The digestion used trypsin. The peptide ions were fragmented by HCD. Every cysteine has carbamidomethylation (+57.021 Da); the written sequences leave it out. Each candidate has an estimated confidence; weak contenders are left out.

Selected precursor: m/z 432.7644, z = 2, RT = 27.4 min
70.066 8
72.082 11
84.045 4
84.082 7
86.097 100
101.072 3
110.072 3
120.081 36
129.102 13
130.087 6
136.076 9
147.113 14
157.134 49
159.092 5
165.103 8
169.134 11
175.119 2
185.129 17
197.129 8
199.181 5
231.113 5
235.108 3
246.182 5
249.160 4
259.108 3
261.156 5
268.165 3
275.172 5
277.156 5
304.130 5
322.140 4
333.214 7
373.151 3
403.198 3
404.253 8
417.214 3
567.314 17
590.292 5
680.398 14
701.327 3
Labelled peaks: 147.113 [y1 +K] | 246.182 [y2 +V] | 333.214 [y3 +S] | 404.253 [y4 +A] | 567.314 [y5 +Y] | 680.398 [y6 +I] | 185.129 [b2 +AL] | 129.102 [y1-H2O] | 130.087 [y1-NH3] | 157.134 [a2] | 235.108 [int YA] | 249.160 [int IY-CO] | 277.156 [int IY] | 304.130 [int YAS-H2O] | 322.140 [int YAS] | 72.082 [imm(V)] | 84.082 [imm(K-NH3)] | 86.097 [imm(L/I)] | 136.076 [imm(Y)]
Putative IDs: {"ALIYASVK": 0.99}
Modifications: none | Theoretical neutral mass: 863.5117 Da | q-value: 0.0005 | Precursor neutral mass: 863.514 Da